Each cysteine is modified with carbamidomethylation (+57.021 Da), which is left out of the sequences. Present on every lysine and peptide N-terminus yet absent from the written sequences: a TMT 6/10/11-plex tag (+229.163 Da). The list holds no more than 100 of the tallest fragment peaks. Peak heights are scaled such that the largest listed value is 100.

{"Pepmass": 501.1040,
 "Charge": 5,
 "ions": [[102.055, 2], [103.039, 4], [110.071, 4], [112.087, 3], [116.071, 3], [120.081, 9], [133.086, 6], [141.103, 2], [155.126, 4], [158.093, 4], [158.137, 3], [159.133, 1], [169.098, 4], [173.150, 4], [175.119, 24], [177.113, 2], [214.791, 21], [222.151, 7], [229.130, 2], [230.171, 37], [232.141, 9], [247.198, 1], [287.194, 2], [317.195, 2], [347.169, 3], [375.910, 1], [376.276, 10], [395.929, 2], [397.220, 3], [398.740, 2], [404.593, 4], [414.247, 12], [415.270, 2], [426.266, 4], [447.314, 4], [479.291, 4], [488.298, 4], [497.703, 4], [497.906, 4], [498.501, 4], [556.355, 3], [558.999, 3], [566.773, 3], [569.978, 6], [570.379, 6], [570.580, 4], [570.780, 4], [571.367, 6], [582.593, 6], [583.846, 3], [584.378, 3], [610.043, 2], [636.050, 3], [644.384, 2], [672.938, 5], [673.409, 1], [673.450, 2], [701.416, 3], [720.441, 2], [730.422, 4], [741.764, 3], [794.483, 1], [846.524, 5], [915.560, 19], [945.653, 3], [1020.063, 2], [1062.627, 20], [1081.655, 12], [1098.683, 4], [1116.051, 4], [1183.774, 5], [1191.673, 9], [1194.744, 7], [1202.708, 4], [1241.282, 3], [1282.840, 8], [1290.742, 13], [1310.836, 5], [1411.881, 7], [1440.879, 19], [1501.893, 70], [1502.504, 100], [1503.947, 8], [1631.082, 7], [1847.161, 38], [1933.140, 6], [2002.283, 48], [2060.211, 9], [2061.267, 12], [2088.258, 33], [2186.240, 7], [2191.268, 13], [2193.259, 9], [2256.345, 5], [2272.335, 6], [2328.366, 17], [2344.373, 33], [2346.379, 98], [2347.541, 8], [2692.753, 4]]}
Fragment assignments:
175.119	y1
317.195	y3
414.247	y4
915.560	y7
1062.627	y8
1191.673	y9
1290.742	y10
287.194	b1
222.151	b2++
1098.683	b7
404.593	b8+++
1310.836	b9
720.441	b10++
2088.258	b14
2256.345	b16
158.093	y1-NH3
229.130	y2-NH3
397.220	y4-NH3
426.266	b2-NH3
1081.655	b7-NH3
1194.744	b8-NH3
1282.840	a9
497.703	prec-NH3^5
102.055	imm E
112.087	imm R-NH3
120.081	imm F
230.171	intact tag
497.906	prec-NH3^5 iso1
Peptide call: GRPSGKGIVEFSGKPAAR (0.99)
Modified residues: only the fixed ones | Molecular formula: C103[13C]12H192N29[15N]3O29 | Monoisotopic mass: 2500.4847 Da | Backbone bonds with an ion: 11 of 17 | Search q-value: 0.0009 | Source protein: Non-POU domain-containing octamer-binding protein (NONO, Q15233) | Location: 185-202 | Taxon: Homo sapiens

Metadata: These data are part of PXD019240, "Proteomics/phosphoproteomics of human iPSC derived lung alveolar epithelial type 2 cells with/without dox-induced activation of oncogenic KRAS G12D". Source species: Homo sapiens. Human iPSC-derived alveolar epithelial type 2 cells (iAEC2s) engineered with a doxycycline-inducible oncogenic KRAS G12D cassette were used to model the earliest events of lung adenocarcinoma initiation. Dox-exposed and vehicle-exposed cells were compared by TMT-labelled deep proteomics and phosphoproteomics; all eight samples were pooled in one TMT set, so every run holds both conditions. Conditions of this sample: strain: iPSC line with NKX2-1 GFP and SFTPC tdTomato reporters; material: iPSC-derived alveolar epithelial type 2 cells; genotype: doxycycline-inducible KRAS G12D in AAVS1; extract: whole proteome; tmt mix: doxycycline vs vehicle. The proteins were cleaved with trypsin. Recorded on Q Exactive HF-X. Multiply charged fragments may be listed at their singly charged m/z, since the data were charge-deconvoluted.